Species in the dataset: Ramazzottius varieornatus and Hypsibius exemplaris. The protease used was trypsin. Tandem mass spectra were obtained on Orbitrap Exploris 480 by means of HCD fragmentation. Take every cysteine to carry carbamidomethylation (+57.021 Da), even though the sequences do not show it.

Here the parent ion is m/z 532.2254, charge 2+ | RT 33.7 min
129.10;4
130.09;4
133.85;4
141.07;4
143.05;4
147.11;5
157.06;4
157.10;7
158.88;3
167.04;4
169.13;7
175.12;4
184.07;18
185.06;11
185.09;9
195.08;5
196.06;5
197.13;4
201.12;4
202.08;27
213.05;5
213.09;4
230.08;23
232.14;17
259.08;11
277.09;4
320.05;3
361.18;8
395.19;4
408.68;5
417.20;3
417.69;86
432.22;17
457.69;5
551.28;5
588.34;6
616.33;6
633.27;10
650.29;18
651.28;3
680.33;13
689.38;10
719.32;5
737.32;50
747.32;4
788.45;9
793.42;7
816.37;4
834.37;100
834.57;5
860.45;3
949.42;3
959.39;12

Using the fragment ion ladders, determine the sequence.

The precursor's neutral mass is 1062.436 Da, given m/z 532.2254 and charge 2+.

y-ion ladder, read starting at the C-terminus, from H2O plus a proton (19.018):
y1 175.12: +156.10 = R
y2 232.14: +57.02 = G
y3 361.18: +129.04 = E
y4 432.22: +71.04 = A
y ion 650.29: +218.07 = a gap that fits A + M(+15.99), or M + S (order open)
y ion 737.32: +87.03 = S
y ion 834.37: +97.05 = P
Step from the final y ion to the whole peptide (MH+): 229.07 = a gap that fits D + N (order open)

The steps fix [229.07]PS[218.07]AEGR, where a mass stands for residues that they leave open.

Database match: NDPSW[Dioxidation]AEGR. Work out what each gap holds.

229.07: ND, 229.070 by calculation
218.07: W[Dioxidation], 218.069 by calculation
The whole peptide comes to 1062.437 Da, against 1062.436 measured.

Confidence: high
What each peak is: 834.37: y7; 417.69: y7 2+; 737.32: y6; 202.08: a2; 230.08: b2; 650.29: y5; 432.22: y4; 232.14: y2; 633.27: y5-NH3; 185.09: internal PS; 361.18: y3; 157.10: internal PS-CO; 213.05: b2-NH3; 408.68: y7-H2O 2+; 175.12: y1; 213.09: internal DP; 816.37: y7-H2O